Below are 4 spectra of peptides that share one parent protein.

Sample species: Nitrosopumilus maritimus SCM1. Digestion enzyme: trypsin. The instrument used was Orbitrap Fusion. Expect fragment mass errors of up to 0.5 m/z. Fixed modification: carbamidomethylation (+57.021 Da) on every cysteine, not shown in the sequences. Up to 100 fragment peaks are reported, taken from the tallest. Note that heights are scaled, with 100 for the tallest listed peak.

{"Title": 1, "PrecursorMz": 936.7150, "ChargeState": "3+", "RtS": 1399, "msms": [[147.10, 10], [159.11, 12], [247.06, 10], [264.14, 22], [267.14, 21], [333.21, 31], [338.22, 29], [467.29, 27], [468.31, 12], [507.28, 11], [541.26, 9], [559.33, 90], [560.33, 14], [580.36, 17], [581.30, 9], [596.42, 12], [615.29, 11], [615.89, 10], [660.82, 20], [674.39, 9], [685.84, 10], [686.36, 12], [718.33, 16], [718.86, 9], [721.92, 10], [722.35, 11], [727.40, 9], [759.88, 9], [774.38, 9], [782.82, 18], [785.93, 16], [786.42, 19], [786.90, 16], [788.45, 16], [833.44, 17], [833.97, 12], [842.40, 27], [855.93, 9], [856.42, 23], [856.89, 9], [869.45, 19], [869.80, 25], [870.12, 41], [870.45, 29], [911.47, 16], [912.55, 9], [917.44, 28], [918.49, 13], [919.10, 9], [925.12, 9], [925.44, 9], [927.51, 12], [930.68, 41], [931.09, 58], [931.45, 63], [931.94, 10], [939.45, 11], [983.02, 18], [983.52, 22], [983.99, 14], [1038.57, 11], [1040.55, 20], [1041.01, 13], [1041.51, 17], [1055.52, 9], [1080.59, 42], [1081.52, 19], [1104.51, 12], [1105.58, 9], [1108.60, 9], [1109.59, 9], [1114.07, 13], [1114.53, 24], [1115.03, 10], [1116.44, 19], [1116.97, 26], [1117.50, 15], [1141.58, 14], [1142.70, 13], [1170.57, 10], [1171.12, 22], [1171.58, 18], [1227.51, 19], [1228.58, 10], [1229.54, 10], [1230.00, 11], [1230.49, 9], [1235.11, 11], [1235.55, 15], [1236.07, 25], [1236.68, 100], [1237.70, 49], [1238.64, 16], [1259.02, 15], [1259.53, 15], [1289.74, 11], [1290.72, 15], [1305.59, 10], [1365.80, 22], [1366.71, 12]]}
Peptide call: QYYDEHEKEDDEFYENDPEWK
Est. probability: 0.99
Ion assignments: 147.10 [y1+], 333.21 [y2+], 559.33 [y4+], 674.39 [y5+], 788.45 [y6+], 917.44 [y7+], 1080.59 [y8+], 1227.51 [y9+], 1055.52 [y16++], 1259.02 [y19++], 264.14 [a2+], 931.09 [parent-H2O+++], 159.11 [Imm-W], 560.33 [y4+ iso1], 918.49 [y7+ iso1], 1081.52 [y8+ iso1], 1228.58 [y9+ iso1]

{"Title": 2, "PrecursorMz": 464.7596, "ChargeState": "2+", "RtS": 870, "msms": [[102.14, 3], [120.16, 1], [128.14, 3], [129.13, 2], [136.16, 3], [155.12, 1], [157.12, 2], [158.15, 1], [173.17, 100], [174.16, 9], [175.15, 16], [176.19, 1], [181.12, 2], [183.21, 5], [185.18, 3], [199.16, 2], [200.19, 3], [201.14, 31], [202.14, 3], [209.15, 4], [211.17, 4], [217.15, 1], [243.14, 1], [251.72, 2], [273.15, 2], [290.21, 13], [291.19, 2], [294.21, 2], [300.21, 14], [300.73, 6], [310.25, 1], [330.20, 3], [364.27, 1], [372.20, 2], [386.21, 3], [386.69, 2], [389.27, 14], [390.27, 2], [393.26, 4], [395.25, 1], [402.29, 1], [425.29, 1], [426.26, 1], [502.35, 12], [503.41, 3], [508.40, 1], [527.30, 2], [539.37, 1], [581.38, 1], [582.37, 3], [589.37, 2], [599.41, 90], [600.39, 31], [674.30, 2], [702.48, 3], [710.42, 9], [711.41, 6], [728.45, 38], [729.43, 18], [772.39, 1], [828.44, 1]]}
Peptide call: SIEPLVDR
Est. probability: 0.99
Ion assignments: 175.15 [y1+], 290.21 [y2+], 389.27 [y3+], 502.35 [y4+], 251.72 [y4++], 599.41 [y5+], 300.21 [y5++], 728.45 [y6+], 201.14 [b2+], 330.20 [b3+], 582.37 [y5-NH3+], 710.42 [y6-H2O+], 183.21 [b2-H2O+], 173.17 [a2+], 390.27 [y3+ iso1], 503.41 [y4+ iso1], 600.39 [y5+ iso1], 729.43 [y6+ iso1]

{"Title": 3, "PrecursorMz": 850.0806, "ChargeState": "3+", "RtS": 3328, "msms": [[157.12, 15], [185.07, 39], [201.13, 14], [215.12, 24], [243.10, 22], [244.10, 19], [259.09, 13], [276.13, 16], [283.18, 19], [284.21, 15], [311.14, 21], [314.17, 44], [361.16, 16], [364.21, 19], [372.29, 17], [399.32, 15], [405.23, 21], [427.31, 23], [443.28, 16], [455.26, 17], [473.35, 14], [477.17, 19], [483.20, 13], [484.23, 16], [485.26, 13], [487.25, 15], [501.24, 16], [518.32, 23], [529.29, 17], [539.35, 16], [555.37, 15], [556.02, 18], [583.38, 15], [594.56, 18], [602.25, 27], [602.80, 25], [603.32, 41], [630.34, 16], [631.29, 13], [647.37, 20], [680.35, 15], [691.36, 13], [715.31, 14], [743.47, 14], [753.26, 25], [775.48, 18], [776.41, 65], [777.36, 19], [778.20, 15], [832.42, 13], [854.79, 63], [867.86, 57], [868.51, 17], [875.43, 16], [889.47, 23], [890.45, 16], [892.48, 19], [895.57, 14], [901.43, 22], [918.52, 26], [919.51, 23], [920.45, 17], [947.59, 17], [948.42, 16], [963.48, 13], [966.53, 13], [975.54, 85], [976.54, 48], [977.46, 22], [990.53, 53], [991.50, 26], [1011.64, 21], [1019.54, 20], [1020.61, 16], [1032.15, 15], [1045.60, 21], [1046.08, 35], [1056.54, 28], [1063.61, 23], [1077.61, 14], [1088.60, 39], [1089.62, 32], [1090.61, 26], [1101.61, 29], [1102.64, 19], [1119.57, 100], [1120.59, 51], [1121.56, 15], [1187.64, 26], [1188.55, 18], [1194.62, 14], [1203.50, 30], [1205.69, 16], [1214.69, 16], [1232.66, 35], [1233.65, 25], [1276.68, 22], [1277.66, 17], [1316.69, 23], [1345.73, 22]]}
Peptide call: IAELEEENQM(+15.99)LLETIEELEEK
Est. probability: 0.99
Ion assignments: 276.13 [y2+], 405.23 [y3+], 518.32 [y4+], 647.37 [y5+], 776.41 [y6+], 889.47 [y7+], 990.53 [y8+], 1119.57 [y9+], 1232.66 [y10+], 1345.73 [y11+], 867.86 [y14++], 185.07 [b2+], 314.17 [b3+], 427.31 [b4+], 1056.54 [b9+], 1203.50 [b10+], 602.25 [b10++], 1316.69 [b11+], 715.31 [b12++], 501.24 [y4-NH3+], 630.34 [y5-NH3+], 1101.61 [y9-H2O+], 157.12 [a2+], 399.32 [a4+], 777.36 [y6+ iso1], 890.45 [y7+ iso1], 991.50 [y8+ iso1], 1102.64 [y9-H2O+ iso1], 1120.59 [y9+ iso1], 1233.65 [y10+ iso1]

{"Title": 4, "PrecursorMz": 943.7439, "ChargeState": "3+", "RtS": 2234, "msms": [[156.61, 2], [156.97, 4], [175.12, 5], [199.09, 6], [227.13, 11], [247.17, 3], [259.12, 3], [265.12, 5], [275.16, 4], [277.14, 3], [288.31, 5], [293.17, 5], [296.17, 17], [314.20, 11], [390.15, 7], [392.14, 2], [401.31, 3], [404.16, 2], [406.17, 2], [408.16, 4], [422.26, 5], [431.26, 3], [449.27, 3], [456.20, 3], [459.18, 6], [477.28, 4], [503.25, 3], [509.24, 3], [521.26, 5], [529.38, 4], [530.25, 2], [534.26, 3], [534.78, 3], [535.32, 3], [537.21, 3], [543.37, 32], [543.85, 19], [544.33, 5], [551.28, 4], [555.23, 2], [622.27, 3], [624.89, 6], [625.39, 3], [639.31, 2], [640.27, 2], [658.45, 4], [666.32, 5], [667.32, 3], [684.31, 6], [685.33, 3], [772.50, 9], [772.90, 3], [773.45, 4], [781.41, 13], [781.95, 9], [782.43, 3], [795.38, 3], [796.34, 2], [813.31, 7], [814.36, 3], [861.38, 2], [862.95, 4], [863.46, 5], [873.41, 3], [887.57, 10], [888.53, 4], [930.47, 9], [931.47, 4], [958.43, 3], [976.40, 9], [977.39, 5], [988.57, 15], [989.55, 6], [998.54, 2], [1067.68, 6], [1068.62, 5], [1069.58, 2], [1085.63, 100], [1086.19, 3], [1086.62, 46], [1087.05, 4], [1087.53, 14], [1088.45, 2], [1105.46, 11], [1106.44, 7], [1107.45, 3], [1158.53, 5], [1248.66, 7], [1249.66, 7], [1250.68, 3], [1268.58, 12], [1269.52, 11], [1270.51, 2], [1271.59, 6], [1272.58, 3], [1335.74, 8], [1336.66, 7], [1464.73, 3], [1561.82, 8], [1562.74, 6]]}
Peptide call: EYDFEEYEYPESYPTDNEQILR
Est. probability: 0.99
Ion assignments: 175.12 [y1+], 288.31 [y2+], 401.31 [y3+], 529.38 [y4+], 658.45 [y5+], 772.50 [y6+], 887.57 [y7+], 988.57 [y8+], 1085.63 [y9+], 543.37 [y9++], 1248.66 [y10+], 624.89 [y10++], 1335.74 [y11+], 1464.73 [y12+], 1561.82 [y13+], 781.41 [y13++], 862.95 [y14++], 293.17 [b2+], 408.16 [b3+], 555.23 [b4+], 684.31 [b5+], 813.31 [b6+], 976.40 [b7+], 1105.46 [b8+], 1268.58 [b9+], 1271.59 [b20++], 275.16 [b2-H2O+], 390.15 [b3-H2O+], 666.32 [b5-H2O+], 795.38 [b6-H2O+], 958.43 [b7-H2O+], 667.32 [b5-H2O+ iso1], 685.33 [b5+ iso1], 814.36 [b6+ iso1], 888.53 [y7+ iso1], 977.39 [b7+ iso1], 989.55 [y8+ iso1], 1106.44 [b8+ iso1], 1269.52 [b9+ iso1], 1336.66 [y11+ iso1], 1562.74 [y13+ iso1]

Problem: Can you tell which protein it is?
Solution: Uncharacterized protein (Nmar_0377, A9A574).

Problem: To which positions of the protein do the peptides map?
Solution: QYYDEHEKEDDEFYENDPEWK (130-150), SIEPLVDR (151-158), EYDFEEYEYPESYPTDNEQILR (227-248), IAELEEENQMLLETIEELEEK (253-273).

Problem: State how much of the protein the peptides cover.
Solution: Out of 295 residues, 72; that is 24%.